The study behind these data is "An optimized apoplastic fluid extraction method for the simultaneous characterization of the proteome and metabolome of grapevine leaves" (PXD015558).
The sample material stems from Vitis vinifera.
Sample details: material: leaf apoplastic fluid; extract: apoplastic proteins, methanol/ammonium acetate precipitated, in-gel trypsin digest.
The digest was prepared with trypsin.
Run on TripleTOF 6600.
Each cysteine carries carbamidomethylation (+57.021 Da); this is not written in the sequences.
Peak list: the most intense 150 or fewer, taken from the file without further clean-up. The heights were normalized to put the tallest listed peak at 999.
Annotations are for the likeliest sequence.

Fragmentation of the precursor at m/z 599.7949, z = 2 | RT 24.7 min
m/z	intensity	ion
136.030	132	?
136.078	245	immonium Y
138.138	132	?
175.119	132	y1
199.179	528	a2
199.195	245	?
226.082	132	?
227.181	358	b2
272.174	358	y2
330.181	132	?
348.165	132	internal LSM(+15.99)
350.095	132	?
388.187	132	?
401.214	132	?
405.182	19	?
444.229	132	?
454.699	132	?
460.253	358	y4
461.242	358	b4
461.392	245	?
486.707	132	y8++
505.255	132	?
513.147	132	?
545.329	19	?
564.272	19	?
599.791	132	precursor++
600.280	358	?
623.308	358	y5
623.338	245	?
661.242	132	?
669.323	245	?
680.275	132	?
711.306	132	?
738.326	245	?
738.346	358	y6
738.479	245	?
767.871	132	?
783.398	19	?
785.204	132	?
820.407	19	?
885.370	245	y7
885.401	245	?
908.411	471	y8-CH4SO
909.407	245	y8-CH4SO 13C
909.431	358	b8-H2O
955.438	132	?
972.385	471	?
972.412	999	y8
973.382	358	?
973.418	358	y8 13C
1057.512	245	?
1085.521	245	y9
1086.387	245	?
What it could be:
#1 ILSM(+15.99)DYSTPR - 99%
PTMs: oxidation on M4; Elemental formula: C51H83N13O18S; Calculated monoisotopic mass: 1197.5700 Da; Precursor error: +4.4 ppm; Matched intensity: 53%; Bond coverage: 8 of 9; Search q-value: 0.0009; Precursor neutral mass: 1197.575 Da